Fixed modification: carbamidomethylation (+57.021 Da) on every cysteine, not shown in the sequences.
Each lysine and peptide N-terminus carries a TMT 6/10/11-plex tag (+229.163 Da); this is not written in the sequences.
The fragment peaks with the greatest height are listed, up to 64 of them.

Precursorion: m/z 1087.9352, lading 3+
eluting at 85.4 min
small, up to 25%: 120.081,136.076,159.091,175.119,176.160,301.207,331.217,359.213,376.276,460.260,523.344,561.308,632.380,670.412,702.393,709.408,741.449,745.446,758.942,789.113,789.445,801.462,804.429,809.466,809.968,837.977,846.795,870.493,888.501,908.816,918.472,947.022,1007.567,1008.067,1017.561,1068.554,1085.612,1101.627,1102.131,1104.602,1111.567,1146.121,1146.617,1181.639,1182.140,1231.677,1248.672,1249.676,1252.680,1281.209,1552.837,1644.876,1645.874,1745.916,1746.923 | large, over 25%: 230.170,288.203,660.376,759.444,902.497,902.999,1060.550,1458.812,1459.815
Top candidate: ETTVVWDKVTGEPLYNAVVWLDLR
Conf.: 99%
Other possibilities: none close
Precursor error: -0.4 ppm; Intensity explained: 73%; Bond coverage: 19 of 23; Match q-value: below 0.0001; Order not shown by the fragments: W6-D7, P13-L14, W20-D22
Fragment annotation:
mz,ion
136.076,imm(Y)
159.091,imm(W)
175.119,y1
230.170,tag ion
288.203,y2
331.217,a1
359.213,b1
460.260,b2
561.308,b3
632.380,a4
660.376,b4
702.393,y5
709.408,b8^2
758.942,b9^2
759.444,b5
801.462,y6
809.466,b10^2
809.968,b10^2 isotope
837.977,b11^2
902.497,b12^2
902.999,b12^2 isotope
1007.567,b14^2
1008.067,b14^2 isotope
1060.550,b7
1085.612,y9
1101.627,y17^2
1102.131,y17^2 isotope
1146.121,b16^2
1146.617,b16^2 isotope
1181.639,b17^2
1182.140,b17^2 isotope
1248.672,y10
1249.676,y10 isotope
1458.812,y12
1459.815,y12 isotope
1644.876,y14
1645.874,y14 isotope
1745.916,y15
1746.923,y15 isotope
Apparently also in the isolation window: ASSTLDNLFKELDKNGDGEVSYEEFEAFFK (4+, m/z 1087.32): y1 376.276, y2 523.344, y3 670.412, y4 741.449, b6 804.429, y5 870.493, b7 918.472, y6 1017.561

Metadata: Material from Mus musculus was analysed. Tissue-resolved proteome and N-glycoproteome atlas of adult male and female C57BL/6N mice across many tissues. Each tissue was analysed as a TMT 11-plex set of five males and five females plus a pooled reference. Experimental condition: strain: C57BL/6N; sex: male and female mixed in TMT set. Protein cleavage by trypsin. For these measurements the instrument was Orbitrap Exploris 240 and fragmentation was done by HCD.